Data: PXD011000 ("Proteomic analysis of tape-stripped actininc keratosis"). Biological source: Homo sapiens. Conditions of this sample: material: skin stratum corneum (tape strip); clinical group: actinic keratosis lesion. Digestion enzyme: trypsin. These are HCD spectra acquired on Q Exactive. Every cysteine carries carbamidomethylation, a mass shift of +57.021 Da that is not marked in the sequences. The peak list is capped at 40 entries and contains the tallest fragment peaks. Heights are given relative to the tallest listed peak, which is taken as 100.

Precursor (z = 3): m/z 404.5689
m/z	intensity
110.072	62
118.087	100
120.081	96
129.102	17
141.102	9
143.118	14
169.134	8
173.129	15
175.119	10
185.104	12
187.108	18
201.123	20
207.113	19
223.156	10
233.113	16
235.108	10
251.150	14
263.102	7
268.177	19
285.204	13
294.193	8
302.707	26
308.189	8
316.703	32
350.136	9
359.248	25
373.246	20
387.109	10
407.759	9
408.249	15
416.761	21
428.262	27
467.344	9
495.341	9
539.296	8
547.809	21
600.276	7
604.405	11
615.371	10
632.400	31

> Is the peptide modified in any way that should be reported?
No, none to report.

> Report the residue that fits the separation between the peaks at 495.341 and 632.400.
Measured gap 137.059 versus residue mass 137.059: a match to histidine (H).

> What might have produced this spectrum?
KRPIHLSFDV, confident

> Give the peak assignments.
| m/z | ion |
|---|---|
| 110.072 | H immonium |
| 118.087 | y(1) |
| 120.081 | F immonium |
| 173.129 | LS-CO internal |
| 201.123 | LS internal |
| 207.113 | SF-CO internal |
| 223.156 | IH-CO internal |
| 233.113 | y(2) |
| 235.108 | SF internal |
| 251.150 | IH internal |
| 263.102 | FD internal |
| 268.177 | b(2)-NH3 |
| 285.204 | b(2) |
| 308.189 | b(5)-NH3²⁺ |
| 316.703 | b(5)²⁺ |
| 350.136 | SFD internal |
| 373.246 | b(6)²⁺ |
| 407.759 | b(7)-H2O²⁺ |
| 408.249 | b(7)-NH3²⁺ |
| 416.761 | b(7)²⁺ |
| 467.344 | a(4) |
| 495.341 | b(4) |
| 539.296 | b(9)-NH3²⁺ |
| 547.809 | b(9)²⁺ |
| 604.405 | a(5) |
| 615.371 | b(5)-NH3 |
| 632.400 | b(5) |

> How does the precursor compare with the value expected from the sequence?
A theoretical m/z of 404.5680 puts the error at +2.2 ppm.

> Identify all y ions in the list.
y1 and y2.

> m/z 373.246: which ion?
What appears at m/z 373.246 is b(6)²⁺, namely the first 6 residues (KRPIHL), charge 2+.

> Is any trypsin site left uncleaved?
1 altogether: after K1.